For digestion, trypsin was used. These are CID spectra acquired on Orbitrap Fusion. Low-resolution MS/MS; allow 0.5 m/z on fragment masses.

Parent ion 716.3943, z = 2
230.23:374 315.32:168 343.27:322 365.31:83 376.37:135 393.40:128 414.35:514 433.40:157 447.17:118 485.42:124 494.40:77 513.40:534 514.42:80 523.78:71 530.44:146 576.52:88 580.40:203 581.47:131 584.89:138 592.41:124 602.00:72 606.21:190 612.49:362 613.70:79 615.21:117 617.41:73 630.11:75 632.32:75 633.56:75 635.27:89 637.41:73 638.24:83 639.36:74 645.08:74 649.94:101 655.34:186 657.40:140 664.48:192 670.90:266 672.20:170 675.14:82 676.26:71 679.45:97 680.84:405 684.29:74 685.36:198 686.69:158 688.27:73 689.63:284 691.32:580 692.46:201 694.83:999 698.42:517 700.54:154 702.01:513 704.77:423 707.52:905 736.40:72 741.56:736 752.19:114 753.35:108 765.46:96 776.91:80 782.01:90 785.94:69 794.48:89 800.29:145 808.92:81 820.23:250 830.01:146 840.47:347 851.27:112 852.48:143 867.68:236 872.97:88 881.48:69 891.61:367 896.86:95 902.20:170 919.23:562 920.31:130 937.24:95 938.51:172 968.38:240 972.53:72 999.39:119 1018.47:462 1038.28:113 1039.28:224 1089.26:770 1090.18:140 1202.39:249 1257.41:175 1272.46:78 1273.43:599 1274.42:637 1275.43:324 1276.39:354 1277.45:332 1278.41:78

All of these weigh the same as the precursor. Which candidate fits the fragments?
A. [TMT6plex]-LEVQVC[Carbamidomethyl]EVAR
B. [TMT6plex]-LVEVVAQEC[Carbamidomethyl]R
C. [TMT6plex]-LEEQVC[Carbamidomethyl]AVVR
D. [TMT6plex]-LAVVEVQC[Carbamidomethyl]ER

D, sequence [TMT6plex]-LAVVEVQC[Carbamidomethyl]ER.

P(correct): 0.99
Identified fragments: 707.52 prec-H2O^2 | 1089.26 y9 | 741.56 b5 | 691.32 y5 | 919.23 y7 | 513.40 b3 | 414.35 b2 | 1018.47 y8 | 612.49 b4 | 840.47 b6 | 343.27 b1 | 820.23 y6 | 692.46 y5 M+1 | 315.32 a1 | 1090.18 y9 M+1 | 920.31 y7 M+1 | 485.42 a3 | 592.41 y4 | 447.17 y3-NH3 | 514.42 b3 M+1